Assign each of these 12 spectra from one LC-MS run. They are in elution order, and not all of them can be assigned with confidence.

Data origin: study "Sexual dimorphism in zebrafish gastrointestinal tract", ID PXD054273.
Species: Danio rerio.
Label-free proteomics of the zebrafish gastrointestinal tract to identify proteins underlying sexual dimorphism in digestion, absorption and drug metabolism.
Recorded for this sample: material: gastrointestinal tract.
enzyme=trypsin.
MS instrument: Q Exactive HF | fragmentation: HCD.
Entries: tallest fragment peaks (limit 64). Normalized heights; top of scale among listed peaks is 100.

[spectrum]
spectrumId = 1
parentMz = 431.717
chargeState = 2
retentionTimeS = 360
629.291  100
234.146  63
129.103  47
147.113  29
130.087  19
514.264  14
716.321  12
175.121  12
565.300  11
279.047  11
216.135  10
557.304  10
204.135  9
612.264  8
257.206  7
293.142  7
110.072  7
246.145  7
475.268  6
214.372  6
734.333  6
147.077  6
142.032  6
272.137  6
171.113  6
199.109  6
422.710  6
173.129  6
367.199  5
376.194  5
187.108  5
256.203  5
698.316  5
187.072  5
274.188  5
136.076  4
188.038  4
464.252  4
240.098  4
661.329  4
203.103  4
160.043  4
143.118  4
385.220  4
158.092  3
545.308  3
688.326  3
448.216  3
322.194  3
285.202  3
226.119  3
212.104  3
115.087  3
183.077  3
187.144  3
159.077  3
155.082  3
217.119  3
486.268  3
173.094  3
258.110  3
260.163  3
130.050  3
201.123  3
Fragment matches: 147.113 -> y1 +K; 234.146 -> y2 +S; 272.137 -> b2 +RD; 385.220 -> b3 +I; 514.264 -> b4 +E; 629.291 -> b5 +D; 716.321 -> b6 +S; 129.103 -> y1-H2O; 130.087 -> y1-NH3; 216.135 -> y2-H2O; 217.119 -> y2-NH3; 612.264 -> b5-NH3; 698.316 -> b6-H2O; 486.268 -> a4; 688.326 -> a6; 422.710 -> prec-H2O++
Proposed peptides:
1. RDIEDSK (confidence 0.98)
Mods: none | Monoisotopic mass: 861.4192 Da | Bond coverage: 5 of 6 | Observed mass: 861.419 Da | Residues whose order the peaks leave open: R1-D2

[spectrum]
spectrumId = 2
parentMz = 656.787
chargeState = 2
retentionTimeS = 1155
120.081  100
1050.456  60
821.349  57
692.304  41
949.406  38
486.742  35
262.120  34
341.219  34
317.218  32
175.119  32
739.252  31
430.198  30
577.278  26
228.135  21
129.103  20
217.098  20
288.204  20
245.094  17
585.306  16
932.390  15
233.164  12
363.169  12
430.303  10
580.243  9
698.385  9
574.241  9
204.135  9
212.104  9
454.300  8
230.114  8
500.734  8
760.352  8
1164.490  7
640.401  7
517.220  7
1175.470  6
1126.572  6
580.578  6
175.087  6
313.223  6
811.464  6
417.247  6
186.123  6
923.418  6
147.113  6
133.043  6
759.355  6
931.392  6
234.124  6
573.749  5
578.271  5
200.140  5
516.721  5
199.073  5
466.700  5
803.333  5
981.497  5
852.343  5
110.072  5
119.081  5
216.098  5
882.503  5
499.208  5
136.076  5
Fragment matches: 175.119 -> y1 +R; 288.204 -> y2 +I; 417.247 -> y3 +E; 577.278 -> y4 +C(+57.02); 692.304 -> y5 +D; 821.349 -> y6 +E; 949.406 -> y7 +Q; 1050.456 -> y8 +T; 1164.490 -> y9 +N; 262.120 -> b2 +FN; 363.169 -> b3 +T; 803.333 -> y6-H2O; 931.392 -> y7-H2O; 516.721 -> y8-H2O++; 517.220 -> y8-NH3++; 573.749 -> y9-H2O++; 574.241 -> y9-NH3++; 245.094 -> b2-NH3; 234.124 -> a2; 212.104 -> int. TQ-H2O; 216.098 -> int. NT; 230.114 -> int. TQ; 120.081 -> imm. F; 133.043 -> imm. C(cam); 932.390 -> y7-H2O isotope
Proposed peptides:
1. FNTQEDC(+57.02)EIR picked at isotope +1 (confidence 0.99)
Mods: carbamidomethylation on C7 | Monoisotopic mass: 1310.5561 Da | Bond coverage: 9 of 9 | Observed mass: 1311.559 Da (M+1 peak) | Residues whose order the peaks leave open: none

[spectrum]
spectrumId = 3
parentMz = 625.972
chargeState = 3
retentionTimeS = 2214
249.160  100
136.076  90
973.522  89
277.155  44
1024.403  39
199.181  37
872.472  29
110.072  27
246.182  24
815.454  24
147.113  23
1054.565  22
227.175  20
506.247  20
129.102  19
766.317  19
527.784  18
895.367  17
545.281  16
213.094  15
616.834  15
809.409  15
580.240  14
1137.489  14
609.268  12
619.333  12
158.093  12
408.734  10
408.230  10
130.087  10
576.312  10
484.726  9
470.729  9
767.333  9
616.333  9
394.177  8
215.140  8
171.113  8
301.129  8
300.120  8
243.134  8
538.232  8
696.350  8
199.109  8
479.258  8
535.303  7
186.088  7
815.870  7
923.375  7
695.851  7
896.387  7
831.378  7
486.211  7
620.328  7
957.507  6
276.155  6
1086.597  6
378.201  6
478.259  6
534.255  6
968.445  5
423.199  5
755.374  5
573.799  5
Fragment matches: 147.113 -> y1 +K; 246.182 -> y2 +V; 809.409 -> y7; 573.799 -> y10++ +THV; 695.851 -> y12++ +PF; 486.211 -> b4; 831.378 -> b7 +PFT; 968.445 -> b8 +H; 484.726 -> b8++; 534.255 -> b9++ +V; 815.870 -> b14++; 129.102 -> y1-H2O; 130.087 -> y1-NH3; 300.120 -> int. PSD; 110.072 -> imm. H; 136.076 -> imm. Y; 696.350 -> y12++ isotope
Proposed peptides:
1. GAYH(+57.02)PFTHVYTPSDVK (confidence 0.40)
2. (+57.02)-GAYHPFTHVYTPSDVK (confidence 0.30)
3. anything else (confidence 0.30)
Same sequence; the site is what is uncertain.
Observed mass: 1874.894 Da

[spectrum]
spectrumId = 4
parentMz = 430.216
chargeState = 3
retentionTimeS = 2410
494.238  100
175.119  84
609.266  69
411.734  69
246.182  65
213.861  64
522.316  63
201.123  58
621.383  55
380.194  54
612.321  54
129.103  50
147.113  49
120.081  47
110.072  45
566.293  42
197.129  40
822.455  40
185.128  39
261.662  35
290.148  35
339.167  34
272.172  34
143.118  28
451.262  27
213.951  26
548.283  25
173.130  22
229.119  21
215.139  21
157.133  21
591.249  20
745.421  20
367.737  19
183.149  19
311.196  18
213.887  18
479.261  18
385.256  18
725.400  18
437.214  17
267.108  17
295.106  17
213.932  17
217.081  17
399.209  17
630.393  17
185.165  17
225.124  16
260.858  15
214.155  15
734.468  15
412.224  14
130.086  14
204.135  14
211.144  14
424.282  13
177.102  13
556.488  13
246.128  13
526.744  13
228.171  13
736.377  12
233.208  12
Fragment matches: 175.119 -> y1 +R; 290.148 -> y2 +D; 437.214 -> y3 +F; 494.238 -> y4 +G; 609.266 -> y5 +D; 380.194 -> b3 +IEH; 479.261 -> b4 +V; 566.293 -> b5 +S; 591.249 -> y5-H2O; 225.124 -> b2-H2O; 548.283 -> b5-H2O; 215.139 -> a2; 110.072 -> imm. H; 120.081 -> imm. F
Proposed peptides:
1. IEHVSIDGFDR picked at isotope +1 (confidence 0.99)
Mods: none | Monoisotopic mass: 1286.6255 Da | Bond coverage: 8 of 10 | Observed mass: 1287.626 Da (M+1 peak) | Residues whose order the peaks leave open: I1-H3

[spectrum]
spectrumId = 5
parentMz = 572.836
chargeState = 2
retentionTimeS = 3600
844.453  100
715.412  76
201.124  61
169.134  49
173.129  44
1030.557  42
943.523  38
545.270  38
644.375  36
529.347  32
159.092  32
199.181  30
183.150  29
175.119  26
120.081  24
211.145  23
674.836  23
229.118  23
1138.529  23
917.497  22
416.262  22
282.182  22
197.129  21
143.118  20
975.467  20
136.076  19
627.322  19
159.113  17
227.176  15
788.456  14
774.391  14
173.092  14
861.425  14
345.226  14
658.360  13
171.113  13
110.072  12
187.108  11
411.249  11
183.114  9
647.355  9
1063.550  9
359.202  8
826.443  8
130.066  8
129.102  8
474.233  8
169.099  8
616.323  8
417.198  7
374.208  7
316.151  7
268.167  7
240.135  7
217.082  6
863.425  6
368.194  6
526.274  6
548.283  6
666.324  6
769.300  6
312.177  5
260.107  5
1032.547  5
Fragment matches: no ion series assigned
Proposed peptides: unassigned
Observed mass: 1143.657 Da

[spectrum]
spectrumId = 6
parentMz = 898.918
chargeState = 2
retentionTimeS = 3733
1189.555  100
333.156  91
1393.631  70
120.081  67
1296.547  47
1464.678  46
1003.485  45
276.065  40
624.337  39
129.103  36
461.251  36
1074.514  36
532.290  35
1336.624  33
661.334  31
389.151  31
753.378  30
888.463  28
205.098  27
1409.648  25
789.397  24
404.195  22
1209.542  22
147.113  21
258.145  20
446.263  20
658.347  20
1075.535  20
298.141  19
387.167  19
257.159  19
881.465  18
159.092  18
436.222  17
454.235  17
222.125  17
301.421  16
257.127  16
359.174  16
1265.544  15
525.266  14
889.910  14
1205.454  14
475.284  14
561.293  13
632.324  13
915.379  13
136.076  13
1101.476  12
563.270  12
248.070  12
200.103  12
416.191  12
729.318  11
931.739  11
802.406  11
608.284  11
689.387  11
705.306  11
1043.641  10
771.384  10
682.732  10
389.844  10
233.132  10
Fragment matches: 147.113 -> y1 +K; 461.251 -> y3 +WQ; 532.290 -> y4 +A; 661.334 -> y5 +E; 789.397 -> y6 +Q; 888.463 -> y7 +V; 1003.485 -> y8 +D; 1074.514 -> y9 +A; 1189.555 -> y10 +N(+0.98); 1336.624 -> y11 +F; 1393.631 -> y12 +G; 1464.678 -> y13 +A; 205.098 -> b2 +FG; 333.156 -> b3 +Q; 404.195 -> b4 +A; 608.284 -> b6 +GF; 1265.544 -> b12; 129.103 -> y1-H2O; 257.159 -> y2-H2O; 258.145 -> y2-NH3; 771.384 -> y6-H2O; 387.167 -> b4-NH3; 705.306 -> b7-H2O; 889.910 -> prec-H2O++; 200.103 -> int. QA; 257.127 -> int. GQA; 120.081 -> imm. F; 159.092 -> imm. W
Proposed peptides:
1. FGQAGFN(+0.98)ADVQEAWQK (confidence 0.99)
Mods: deamidation on N7 | Monoisotopic mass: 1795.8166 Da | Bond coverage: 13 of 15 | Observed mass: 1795.821 Da | Residues whose order the peaks leave open: F1-G2, W14-Q15

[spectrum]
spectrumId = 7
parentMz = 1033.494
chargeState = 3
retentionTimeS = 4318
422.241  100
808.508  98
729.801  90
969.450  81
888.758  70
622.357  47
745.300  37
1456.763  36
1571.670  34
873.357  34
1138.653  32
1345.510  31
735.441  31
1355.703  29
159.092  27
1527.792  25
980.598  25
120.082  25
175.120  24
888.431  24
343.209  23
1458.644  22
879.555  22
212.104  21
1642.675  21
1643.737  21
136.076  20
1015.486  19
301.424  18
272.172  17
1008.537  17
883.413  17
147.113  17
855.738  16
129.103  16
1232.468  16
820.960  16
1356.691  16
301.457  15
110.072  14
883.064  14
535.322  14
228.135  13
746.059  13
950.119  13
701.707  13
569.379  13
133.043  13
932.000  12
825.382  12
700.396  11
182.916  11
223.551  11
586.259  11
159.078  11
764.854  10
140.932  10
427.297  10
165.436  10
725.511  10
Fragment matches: 175.120 -> y1 +R; 272.172 -> y2 +P; 343.209 -> y3 +A; 569.379 -> y5 +II; 808.508 -> y8 +PAA; 879.555 -> y9 +A; 980.598 -> y10 +T; 1138.653 -> y12 +GT; 1355.703 -> y14 +GC(+57.02); 1456.763 -> y15 +T; 1527.792 -> y16 +A; 745.300 -> b6; 873.357 -> b7 +Q; 1345.510 -> b11; 1571.670 -> b13 +LL; 133.043 -> imm. C(cam); 159.092 -> imm. W
Proposed peptides:
1. M(+15.99)WSD(-18.01)NIQNDENLLATGC(+57.02)GTTAPAAIIAPR (confidence 0.45)
2. M(+15.99)WS(-18.01)DNIQNDENLLATGC(+57.02)GTTAPAAIIAPR (confidence 0.35)
3. MW(+15.99)S(-18.01)DNIQNDENLLATGC(+57.02)GTTAPAAIIAPR (confidence 0.05)
4. anything else (confidence 0.15)
Same sequence; the site is what is uncertain.
Observed mass: 3097.460 Da

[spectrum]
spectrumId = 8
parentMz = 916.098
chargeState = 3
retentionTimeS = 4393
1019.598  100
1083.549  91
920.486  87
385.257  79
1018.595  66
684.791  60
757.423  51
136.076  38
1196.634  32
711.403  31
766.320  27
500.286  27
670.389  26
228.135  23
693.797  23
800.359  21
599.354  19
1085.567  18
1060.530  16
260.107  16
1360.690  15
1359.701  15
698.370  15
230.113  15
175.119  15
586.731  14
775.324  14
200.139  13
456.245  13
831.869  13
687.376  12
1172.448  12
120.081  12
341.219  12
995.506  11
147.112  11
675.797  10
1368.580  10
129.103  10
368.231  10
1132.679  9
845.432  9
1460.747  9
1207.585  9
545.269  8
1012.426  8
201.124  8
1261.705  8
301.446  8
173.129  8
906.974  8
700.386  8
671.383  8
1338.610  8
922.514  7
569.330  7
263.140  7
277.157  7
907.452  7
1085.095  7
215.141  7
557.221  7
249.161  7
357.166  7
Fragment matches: 175.119 -> y1 +R; 385.257 -> y3 +PI; 500.286 -> y4 +D; 599.354 -> y5 +V; 670.389 -> y6 +A; 757.423 -> y7 +S; 920.486 -> y8 +Y; 1083.549 -> y9 +Y; 1196.634 -> y10 +L; 1359.701 -> y11 +Y; 1460.747 -> y12 +T; 557.221 -> b6; 1012.426 -> b10; 1172.448 -> b11 +C(+57.02); 586.731 -> b11++; 693.797 -> b13++ +LT; 775.324 -> b14++ +Y; 831.869 -> b15++ +L; 368.231 -> y3-NH3; 1368.580 -> b13-H2O; 684.791 -> b13-H2O++; 766.320 -> b14-H2O++; 215.141 -> int. LT; 249.161 -> int. YL-CO; 277.157 -> int. YL; 456.245 -> int. PTEK; 136.076 -> imm. Y
Proposed peptides:
1. DGGPTEKDPDC(+57.02)LTYLYYSAVDPIR picked at isotope +1 (confidence 0.99)
Mods: carbamidomethylation on C11 | Monoisotopic mass: 2744.2640 Da | Bond coverage: 14 of 23 | Observed mass: 2745.272 Da (M+1 peak) | Residues whose order the peaks leave open: D1-E6, K7-D10, P22-I23

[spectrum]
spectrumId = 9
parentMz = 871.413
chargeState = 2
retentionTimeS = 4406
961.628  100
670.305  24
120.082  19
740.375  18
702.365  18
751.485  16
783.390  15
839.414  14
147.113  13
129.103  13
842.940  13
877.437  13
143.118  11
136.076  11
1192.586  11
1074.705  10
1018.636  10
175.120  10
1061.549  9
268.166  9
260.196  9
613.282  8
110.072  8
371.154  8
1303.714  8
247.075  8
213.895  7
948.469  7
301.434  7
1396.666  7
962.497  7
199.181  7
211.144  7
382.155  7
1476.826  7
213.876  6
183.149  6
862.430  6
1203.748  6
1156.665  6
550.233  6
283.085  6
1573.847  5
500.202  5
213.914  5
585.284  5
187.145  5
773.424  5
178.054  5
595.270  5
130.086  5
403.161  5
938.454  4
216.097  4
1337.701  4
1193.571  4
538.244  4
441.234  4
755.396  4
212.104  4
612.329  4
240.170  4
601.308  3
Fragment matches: 175.120 -> y1 +R; 740.375 -> y6; 877.437 -> y7 +H; 948.469 -> y8 +A; 1061.549 -> y9 +L; 1192.586 -> y10 +M; 1396.666 -> y12 +GF; 247.075 -> b2 +(+27.99)-M(+15.99)A; 403.161 -> b4 +VG; 550.233 -> b5 +F; 938.454 -> b9-CH4SO; 839.414 -> prec-CH4SO++; 110.072 -> imm. H; 120.082 -> imm. F; 136.076 -> imm. Y
Proposed peptides:
1. (+27.99)-M(+15.99)AVGFMLAHPYGFTR (confidence 0.85)
2. anything else (confidence 0.15)
Mods: formylation on the N-terminus and oxidation on M1 | Monoisotopic mass: 1740.8116 Da | Bond coverage: 9 of 14 | Observed mass: 1740.811 Da | Residues whose order the peaks leave open: M1-A2, P10-T14

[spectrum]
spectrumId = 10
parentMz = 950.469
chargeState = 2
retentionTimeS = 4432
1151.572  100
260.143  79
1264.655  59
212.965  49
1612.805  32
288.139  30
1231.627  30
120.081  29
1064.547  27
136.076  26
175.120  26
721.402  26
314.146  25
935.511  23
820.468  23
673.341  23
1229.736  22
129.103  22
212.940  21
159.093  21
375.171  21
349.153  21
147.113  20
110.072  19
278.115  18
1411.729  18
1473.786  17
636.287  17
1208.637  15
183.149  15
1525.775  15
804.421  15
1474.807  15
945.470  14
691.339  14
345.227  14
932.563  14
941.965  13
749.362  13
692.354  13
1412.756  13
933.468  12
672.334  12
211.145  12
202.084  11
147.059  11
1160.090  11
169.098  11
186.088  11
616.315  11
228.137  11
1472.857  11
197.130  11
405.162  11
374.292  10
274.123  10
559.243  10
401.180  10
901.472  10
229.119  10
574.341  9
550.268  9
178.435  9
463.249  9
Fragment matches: 175.120 -> y1 +R; 345.227 -> y3 +GL; 574.341 -> y5 +TQ; 721.402 -> y6 +F; 820.468 -> y7 +V; 935.511 -> y8 +D; 1064.547 -> y9 +E; 1151.572 -> y10 +S; 1264.655 -> y11 +L; 1411.729 -> y12 +F; 1525.775 -> y13 +N; 1612.805 -> y14 +S; 288.139 -> b2 +(+43.01)-ML; 375.171 -> b3 +S; 636.287 -> b5 +NF; 749.362 -> b6 +L; 147.059 -> a1; 260.143 -> a2; 941.965 -> prec-NH3++; 186.088 -> int. QG; 202.084 -> int. SN; 349.153 -> int. SNF; 120.081 -> imm. F
Proposed peptides:
1. (+43.01)-MLSNFLSEDVFTQGLR (confidence 0.85)
2. anything else (confidence 0.15)
Mods: carbamylation on the N-terminus | Monoisotopic mass: 1898.9196 Da | Bond coverage: 12 of 15 | Observed mass: 1898.923 Da | Residues whose order the peaks leave open: M1-L2, T12-Q13, G14-L15

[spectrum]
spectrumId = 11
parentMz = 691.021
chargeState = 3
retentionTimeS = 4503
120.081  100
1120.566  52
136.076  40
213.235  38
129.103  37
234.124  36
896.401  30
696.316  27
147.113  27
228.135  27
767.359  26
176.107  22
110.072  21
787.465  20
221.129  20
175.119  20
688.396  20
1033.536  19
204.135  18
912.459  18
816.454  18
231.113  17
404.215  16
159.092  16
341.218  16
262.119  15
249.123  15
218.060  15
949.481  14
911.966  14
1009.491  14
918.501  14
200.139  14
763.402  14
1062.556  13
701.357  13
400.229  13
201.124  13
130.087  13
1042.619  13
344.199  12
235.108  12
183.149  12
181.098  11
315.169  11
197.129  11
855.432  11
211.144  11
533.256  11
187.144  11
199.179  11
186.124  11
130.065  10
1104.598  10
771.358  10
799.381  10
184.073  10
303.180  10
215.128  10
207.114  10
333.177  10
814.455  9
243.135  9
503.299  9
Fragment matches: 147.113 -> y1 +K; 204.135 -> y2 +G; 333.177 -> y3 +E; 404.215 -> y4 +A; 533.256 -> y5 +E; 696.316 -> y6 +Y; 767.359 -> y7 +A; 896.401 -> y8 +E; 1009.491 -> y9 +L; 855.432 -> y14++; 911.966 -> y15++ +L; 249.123 -> b2 +FT; 949.481 -> b7; 1062.556 -> b8 +L; 129.103 -> y1-H2O; 130.087 -> y1-NH3; 186.124 -> y2-H2O; 315.169 -> y3-H2O; 231.113 -> b2-H2O; 344.199 -> b3-H2O; 221.129 -> a2; 120.081 -> imm. F; 136.076 -> imm. Y
Proposed peptides:
1. FTLLC(+57.02)K(+57.02)ELLEAYEAEGK (confidence 0.40)
2. FTLLC(+57.02)KE(+57.02)LLEAYEAEGK (confidence 0.35)
3. anything else (confidence 0.25)
Same sequence; the site is what is uncertain.
Observed mass: 2070.041 Da

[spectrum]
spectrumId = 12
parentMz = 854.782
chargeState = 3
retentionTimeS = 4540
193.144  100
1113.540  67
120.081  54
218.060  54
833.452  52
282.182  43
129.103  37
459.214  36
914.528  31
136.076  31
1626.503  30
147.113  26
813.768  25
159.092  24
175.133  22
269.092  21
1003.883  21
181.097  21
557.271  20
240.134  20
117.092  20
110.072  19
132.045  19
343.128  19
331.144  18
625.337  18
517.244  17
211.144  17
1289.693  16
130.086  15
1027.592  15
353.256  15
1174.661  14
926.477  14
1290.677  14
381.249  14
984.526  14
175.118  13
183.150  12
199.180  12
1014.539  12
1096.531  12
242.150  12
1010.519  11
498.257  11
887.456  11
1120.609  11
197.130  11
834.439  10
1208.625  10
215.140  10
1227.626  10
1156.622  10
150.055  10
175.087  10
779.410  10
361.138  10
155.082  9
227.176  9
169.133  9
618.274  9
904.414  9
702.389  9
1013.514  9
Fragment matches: 147.113 -> y1 +K; 914.528 -> y7; 1027.592 -> y8 +L; 1174.661 -> y9 +F; 1289.693 -> y10 +D; 625.337 -> b6; 779.410 -> b8 +PG; 926.477 -> b9 +F; 1013.514 -> b10 +S; 1010.519 -> b18++; 1208.625 -> b21++ +PWL; 129.103 -> y1-H2O; 130.086 -> y1-NH3; 240.134 -> b3-H2O; 498.257 -> b10-H2O++; 120.081 -> imm. F; 159.092 -> imm. W
Proposed peptides:
1. SAVRPNPGFSM(+15.99)LDFLSQRPWLK (confidence 0.90)
Mods: oxidation on M11 | Monoisotopic mass: 2561.3213 Da | Bond coverage: 10 of 21 | Observed mass: 2561.324 Da | Residues whose order the peaks leave open: S1-N6, P7-G8, M11-L12, S16-R18, P19-L21